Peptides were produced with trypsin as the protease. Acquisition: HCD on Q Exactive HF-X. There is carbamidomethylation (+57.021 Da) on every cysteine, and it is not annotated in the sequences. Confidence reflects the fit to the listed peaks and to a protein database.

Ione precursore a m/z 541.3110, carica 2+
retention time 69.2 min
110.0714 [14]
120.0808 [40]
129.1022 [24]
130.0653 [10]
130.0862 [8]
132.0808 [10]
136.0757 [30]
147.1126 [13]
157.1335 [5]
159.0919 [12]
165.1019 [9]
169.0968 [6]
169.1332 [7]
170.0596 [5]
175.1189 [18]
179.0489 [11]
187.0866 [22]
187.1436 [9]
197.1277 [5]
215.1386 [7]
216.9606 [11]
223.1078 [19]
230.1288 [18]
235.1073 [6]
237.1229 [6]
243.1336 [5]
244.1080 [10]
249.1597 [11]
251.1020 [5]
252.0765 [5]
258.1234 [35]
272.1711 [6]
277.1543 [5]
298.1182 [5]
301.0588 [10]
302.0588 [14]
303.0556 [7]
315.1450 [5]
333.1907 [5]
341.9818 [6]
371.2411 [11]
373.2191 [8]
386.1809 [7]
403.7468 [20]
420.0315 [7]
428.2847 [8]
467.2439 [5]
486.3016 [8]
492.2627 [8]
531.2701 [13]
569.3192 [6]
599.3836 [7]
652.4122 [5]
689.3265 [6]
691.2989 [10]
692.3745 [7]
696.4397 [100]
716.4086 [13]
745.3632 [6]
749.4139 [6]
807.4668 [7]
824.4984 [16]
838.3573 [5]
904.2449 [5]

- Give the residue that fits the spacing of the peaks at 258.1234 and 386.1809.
  Here the gap is 128.0575, a match for glutamine (Q) with its residue mass of 128.0586.

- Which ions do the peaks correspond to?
  imm W at 159.0919, y1 at 175.1189, a2 at 230.1288, b2 at 258.1234, y2 at 272.1711, y3 at 373.2191, b3 at 386.1809, y7-18^2+ at 403.7468, y4 at 486.3016, y5 at 599.3836, b6-17 at 692.3745, y6 at 696.4397, y7-17 at 807.4668, y7 at 824.4984

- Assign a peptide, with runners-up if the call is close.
  AWQPILTPR, firm

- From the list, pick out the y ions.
  y1, y2, y3, y4, y5, y6 and y7.

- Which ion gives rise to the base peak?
  m/z 696.4397 = y6; the last 6 residues (PILTPR), charge 1+.

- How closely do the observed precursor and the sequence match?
  Calculation gives m/z 541.3113, hence an error of -0.5 ppm.